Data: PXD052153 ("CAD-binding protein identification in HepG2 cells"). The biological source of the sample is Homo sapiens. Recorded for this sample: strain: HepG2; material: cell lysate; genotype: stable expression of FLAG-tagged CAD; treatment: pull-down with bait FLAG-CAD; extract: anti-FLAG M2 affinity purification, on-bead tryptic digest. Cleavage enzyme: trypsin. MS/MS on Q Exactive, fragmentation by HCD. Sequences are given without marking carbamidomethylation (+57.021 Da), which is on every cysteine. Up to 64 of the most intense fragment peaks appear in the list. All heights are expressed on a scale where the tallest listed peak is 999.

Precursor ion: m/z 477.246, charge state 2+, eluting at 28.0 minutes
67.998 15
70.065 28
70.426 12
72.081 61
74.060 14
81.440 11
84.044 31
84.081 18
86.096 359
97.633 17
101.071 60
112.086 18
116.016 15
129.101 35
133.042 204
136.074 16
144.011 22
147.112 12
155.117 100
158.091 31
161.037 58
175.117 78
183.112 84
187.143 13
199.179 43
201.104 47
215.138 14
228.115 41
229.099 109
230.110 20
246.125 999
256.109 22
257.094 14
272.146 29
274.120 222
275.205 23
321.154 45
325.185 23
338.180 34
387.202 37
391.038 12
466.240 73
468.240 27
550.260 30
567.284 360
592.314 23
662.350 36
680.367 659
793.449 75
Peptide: CLLTQYR - 0.99
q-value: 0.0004; Termini: one end was not made by the enzyme
Annotation: imm. T (74.060), imm. Q-NH3 (84.044), imm. L/I (86.096), imm. Q (101.071), imm. R-NH3 (112.086), a1 (133.042), imm. Y (136.074), y1-NH3 (158.091), y1 (175.117), int(LT-CO) (187.143), int(LT) (215.138), int(TQ) (230.110), a2 (246.125), b2-H2O (256.109), b2 (274.120), y2-NH3 (321.154), y2 (338.180), b3 (387.202), y3 (466.240), precursor-H2O^2 (468.240), y4-NH3 (550.260), y4 (567.284), y5 (680.367), y6 (793.449)